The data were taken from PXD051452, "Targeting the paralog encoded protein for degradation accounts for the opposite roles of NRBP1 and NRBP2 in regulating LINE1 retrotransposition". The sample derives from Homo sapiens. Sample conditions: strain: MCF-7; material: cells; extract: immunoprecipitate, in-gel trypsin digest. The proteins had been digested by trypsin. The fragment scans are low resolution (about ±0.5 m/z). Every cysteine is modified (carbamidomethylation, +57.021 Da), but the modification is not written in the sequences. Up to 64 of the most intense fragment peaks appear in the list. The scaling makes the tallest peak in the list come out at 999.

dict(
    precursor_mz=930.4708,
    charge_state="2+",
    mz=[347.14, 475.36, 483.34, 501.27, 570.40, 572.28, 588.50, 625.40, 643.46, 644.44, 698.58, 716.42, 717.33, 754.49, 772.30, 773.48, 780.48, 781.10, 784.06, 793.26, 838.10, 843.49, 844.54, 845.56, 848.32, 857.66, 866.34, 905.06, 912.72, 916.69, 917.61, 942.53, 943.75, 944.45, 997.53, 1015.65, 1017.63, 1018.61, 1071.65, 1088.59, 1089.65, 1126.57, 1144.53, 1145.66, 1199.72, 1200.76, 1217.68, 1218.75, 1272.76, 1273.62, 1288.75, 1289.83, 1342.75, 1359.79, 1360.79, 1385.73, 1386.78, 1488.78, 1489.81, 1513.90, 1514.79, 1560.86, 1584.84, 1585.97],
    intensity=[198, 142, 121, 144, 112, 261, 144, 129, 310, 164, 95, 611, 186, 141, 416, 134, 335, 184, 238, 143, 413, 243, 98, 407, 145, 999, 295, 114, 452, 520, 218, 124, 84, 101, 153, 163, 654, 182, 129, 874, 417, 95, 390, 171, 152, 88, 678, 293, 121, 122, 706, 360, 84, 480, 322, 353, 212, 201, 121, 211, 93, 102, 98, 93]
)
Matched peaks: 347.14 [y3], 475.36 [y4], 588.50 [y5], 716.42 [y7], 845.56 [y8], 916.69 [y9], 1017.63 [y10], 1088.59 [y11], 1217.68 [y12], 1288.75 [y13], 1359.79 [y14], 1488.78 [y15], 780.48 [y16²⁺], 838.10 [y17²⁺], 501.27 [b5], 572.28 [b6], 643.46 [b7], 772.30 [b8], 843.49 [b9], 944.45 [b10], 1015.65 [b11], 1144.53 [b12], 1272.76 [b14], 1385.73 [b15], 1513.90 [b16], 1584.84 [b17], 857.66 [b18²⁺], 570.40 [y5-H2O], 698.58 [y7-H2O], 1071.65 [y11-NH3], 1199.72 [y12-H2O], 1342.75 [y14-NH3], 483.34 [b5-H2O], 625.40 [b7-H2O], 754.49 [b8-H2O], 997.53 [b11-H2O], 1126.57 [b12-H2O], 644.44 [b7 iso1], 717.33 [y7 iso1], 773.48 [b8 iso1], 844.54 [b9 iso1], 917.61 [y9 iso1], 1018.61 [y10 iso1], 1089.65 [y11 iso1], 1145.66 [b12 iso1], 1200.76 [y12-H2O iso1], 1218.75 [y12 iso1], 1289.83 [y13 iso1], 1360.79 [y14 iso1], 1386.78 [b15 iso1], 1489.81 [y15 iso1], 1514.79 [b16 iso1], 1585.97 [b17 iso1]
Candidates, best first:
1. GKDAEAAEATAEGALKAEK [high]
Modifications: none
Formula: C77H130N22O31
Theoretical neutral mass: 1858.9272 Da
Mass error: -0.1 ppm
Explained intensity: 88%
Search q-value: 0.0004
Protein: Nuclear receptor corepressor 2 (NCOR2, Q9Y618)
Residues: 877-895
Organism: Homo sapiens
Observed mass: 1858.927 Da